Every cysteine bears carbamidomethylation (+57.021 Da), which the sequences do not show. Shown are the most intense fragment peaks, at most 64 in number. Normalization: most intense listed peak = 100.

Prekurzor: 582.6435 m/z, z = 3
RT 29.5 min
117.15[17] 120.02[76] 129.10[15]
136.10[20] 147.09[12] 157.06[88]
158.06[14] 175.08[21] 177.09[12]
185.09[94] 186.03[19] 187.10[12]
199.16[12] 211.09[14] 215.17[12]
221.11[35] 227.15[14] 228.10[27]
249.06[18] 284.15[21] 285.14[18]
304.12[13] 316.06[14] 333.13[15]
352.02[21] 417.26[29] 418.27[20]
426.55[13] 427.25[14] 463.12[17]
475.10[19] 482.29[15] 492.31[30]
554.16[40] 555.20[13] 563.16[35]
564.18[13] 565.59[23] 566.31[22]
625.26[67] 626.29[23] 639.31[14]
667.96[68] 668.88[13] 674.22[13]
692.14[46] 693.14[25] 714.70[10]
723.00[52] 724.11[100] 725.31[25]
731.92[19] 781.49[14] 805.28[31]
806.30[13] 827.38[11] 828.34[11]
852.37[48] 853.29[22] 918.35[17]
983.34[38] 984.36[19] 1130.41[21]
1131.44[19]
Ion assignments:
| m/z | ion |
|---|---|
| 185.09 | b(2) |
| 157.06 | a(2) or y(1)-H2O |
| 120.02 | imm(F) |
| 667.96 | y(11)²⁺ |
| 625.26 | y(5) |
| 852.37 | y(7) |
| 554.16 | y(4) |
| 983.34 | y(8) |
| 492.31 | y(8)²⁺ |
| 417.26 | y(3) |
| 565.59 | y(9)²⁺ |
| 626.29 | y(5)+i |
| 853.29 | y(7)+i |
| 284.15 | b(3) |
| 175.08 | y(1) |
| 1130.41 | y(9) |
| 731.92 | y(12)²⁺ |
| 984.36 | y(8)+i |
| 781.49 | y(13)²⁺ |
| 639.31 | y(10)²⁺ |
| 304.12 | y(2) |
| 426.55 | y(7)²⁺ or y(10)³⁺ |
| 555.20 | y(4)+i |
Top hit: ALVQGFFMQVAHLER
Estimated probability: 0.99
Mods: none | Molecular formula: C80H124N22O20S | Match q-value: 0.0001 | Protein match: ATP-dependent RNA helicase DHX15 homolog (Dhx15, Q7K3M5) | Protein's organism: Drosophila melanogaster | Observed mass: 1744.909 Da | Stretches of unproven order: A1-L2, Q9-V10

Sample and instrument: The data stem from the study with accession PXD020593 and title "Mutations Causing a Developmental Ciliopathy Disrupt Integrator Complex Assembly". Species listed for the study: Drosophila melanogaster and Homo sapiens. Digested with trypsin. Analysis was carried out on Orbitrap Fusion. The fragment scans are low resolution (about ±0.5 m/z).